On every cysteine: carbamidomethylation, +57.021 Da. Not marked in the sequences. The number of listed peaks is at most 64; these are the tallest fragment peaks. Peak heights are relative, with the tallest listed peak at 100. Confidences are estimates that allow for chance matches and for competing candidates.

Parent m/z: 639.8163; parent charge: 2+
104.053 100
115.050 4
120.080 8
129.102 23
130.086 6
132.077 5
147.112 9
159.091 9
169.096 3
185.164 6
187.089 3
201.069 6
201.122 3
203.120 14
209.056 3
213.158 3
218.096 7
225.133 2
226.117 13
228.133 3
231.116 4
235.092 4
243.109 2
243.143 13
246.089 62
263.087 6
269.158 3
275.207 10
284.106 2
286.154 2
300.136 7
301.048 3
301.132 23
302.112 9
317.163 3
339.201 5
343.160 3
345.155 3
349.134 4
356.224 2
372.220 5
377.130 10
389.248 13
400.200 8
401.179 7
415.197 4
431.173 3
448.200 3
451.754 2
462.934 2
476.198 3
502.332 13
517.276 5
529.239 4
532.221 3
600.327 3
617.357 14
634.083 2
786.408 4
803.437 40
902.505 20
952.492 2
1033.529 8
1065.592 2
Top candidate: GGMMVWDLNKK
Certainty: 99%
PTMs: none; Mass error: -6.3 ppm; Bond coverage: 9 of 10; Measured neutral mass: 1277.618 Da; Termini: one end was not made by the enzyme
Labelled peaks:
- 147.112: y1
- 275.207: y2
- 389.248: y3
- 502.332: y4
- 617.357: y5
- 803.437: y6
- 902.505: y7
- 451.754: y7^2+
- 517.276: y8^2+
- 115.050: b2
- 246.089: b3
- 377.130: b4
- 476.198: b5
- 129.102: y1-18
- 130.086: y1-17
- 372.220: y3-17
- 600.327: y5-17
- 786.408: y6-17
- 218.096: a3
- 349.134: a4
- 448.200: a5
- 203.120: internal MV-28
- 228.133: internal LN
- 231.116: internal MV
- 235.092: internal MM-28
- 243.143: internal NK
- 263.087: internal MM
- 286.154: internal VW
- 302.112: internal WD
- 343.160: internal DLN
- 356.224: internal LNK
- 401.179: internal VWD
- 415.197: internal WDL
- 529.239: internal WDLN
- 532.221: internal MVWD
- 104.053: imm M
- 159.091: imm W

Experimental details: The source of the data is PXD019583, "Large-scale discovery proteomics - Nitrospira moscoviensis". Taxon: Nitrospira moscoviensis. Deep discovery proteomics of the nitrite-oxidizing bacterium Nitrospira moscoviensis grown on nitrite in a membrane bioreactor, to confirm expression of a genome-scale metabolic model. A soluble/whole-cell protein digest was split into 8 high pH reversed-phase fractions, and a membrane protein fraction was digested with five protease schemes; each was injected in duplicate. Sample details: run type: fraction series; strain: M-1; genome: NZ_CP011801.1; material: cells; medium: NOB mineral salts medium with nitrite; setting: membrane bioreactor, steady state; extract: soluble protein fraction, high pH reversed-phase fractionated; fraction: high pH fraction 7. The digestion used trypsin. The mass spectrometer was Q Exactive.